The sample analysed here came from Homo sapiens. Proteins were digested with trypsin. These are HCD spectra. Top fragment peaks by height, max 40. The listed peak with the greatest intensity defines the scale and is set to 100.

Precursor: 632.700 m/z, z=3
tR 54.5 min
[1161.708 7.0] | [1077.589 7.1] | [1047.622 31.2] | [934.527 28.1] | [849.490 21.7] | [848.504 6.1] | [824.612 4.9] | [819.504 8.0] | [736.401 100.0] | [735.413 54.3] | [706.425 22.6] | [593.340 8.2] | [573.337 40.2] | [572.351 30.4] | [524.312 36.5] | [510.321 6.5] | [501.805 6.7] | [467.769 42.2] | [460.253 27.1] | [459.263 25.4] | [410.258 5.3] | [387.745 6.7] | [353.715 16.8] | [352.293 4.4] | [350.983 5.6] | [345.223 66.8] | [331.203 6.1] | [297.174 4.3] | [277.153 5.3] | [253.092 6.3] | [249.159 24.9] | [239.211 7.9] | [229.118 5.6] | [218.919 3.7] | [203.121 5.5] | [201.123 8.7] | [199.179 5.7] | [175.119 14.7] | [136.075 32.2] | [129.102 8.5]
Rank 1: KLVHDIIDLIYLN(deam)GLR
Reliability: confident
Not ruled out: -
Molecular formula: C88H146N22O24
Monoisotopic mass: 1895.0880 Da
Bond coverage: 10 of 15
Protein match: Probable tubulin polyglutamylase TTLL2 (TTLL2, Q9BWV7)
Location: 406-421
Protein's organism: Homo sapiens
Residues the ladder does not order: K1-D5, G14-L15
Ion assignments: 136.08: immonium Y, 175.12: y1, 201.12: internal DI-CO, 229.12: internal DI, 249.16: internal IY-CO, 253.09: internal HD, 277.15: internal IY, 297.17: b5++, 345.22: y3, 353.72: b6++, 410.26: b7++, 459.26: b8-NH3++, 460.25: y4, 467.77: b8++, 524.31: b9++, 572.35: b10-NH3++, 573.34: y5, 593.34: b5, 706.43: b6, 736.40: y6, 819.50: b7, 849.49: y7, 934.53: b8, 1047.62: b9, 1077.59: y9